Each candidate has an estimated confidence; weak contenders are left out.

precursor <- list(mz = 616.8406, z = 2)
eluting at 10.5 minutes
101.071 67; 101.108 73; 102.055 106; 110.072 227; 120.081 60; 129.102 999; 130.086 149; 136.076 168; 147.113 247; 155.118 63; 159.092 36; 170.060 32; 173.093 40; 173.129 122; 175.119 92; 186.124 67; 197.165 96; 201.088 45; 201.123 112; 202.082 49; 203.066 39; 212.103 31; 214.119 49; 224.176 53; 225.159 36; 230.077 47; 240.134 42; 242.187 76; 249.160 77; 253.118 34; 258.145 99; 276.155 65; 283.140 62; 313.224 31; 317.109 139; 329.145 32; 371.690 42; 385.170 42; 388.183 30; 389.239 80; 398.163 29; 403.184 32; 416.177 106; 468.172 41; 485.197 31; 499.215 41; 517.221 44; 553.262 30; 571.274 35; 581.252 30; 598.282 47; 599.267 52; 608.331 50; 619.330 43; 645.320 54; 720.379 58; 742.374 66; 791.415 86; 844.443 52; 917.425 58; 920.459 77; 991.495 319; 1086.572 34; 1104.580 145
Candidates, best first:
- KLAEATTELEK (prob. 99%)
Formula: C53H93N13O20 | Calculated mass: 1231.6660 Da | Bonds covered: 9 of 10 | Taxon: Saccharomyces cerevisiae | Residues whose order the peaks leave open: T7-E8
Explained peaks:
101.108  a(1)
102.055  imm(E)
129.102  y(1)-H2O
130.086  y(1)-NH3
147.113  y(1)
224.176  b(2)-H2O
225.159  b(2)-NH3
242.187  b(2)
258.145  y(2)-H2O
276.155  y(2)
313.224  b(3)
389.239  y(3)
403.184  internal EATT
608.331  precursor-NH3++
619.330  y(5)
720.379  y(6)
791.415  y(7)
844.443  b(8)
920.459  y(8)
991.495  y(9)
1086.572  b(10)
1104.580  y(10)

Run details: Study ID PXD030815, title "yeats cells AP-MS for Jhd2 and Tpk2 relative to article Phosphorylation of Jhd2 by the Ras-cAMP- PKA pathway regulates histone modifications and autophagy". The sample analysed here came from Saccharomyces cerevisiae. Protein digestion was performed with trypsin. Note that the data were acquired on Q Exactive HF with HCD fragmentation.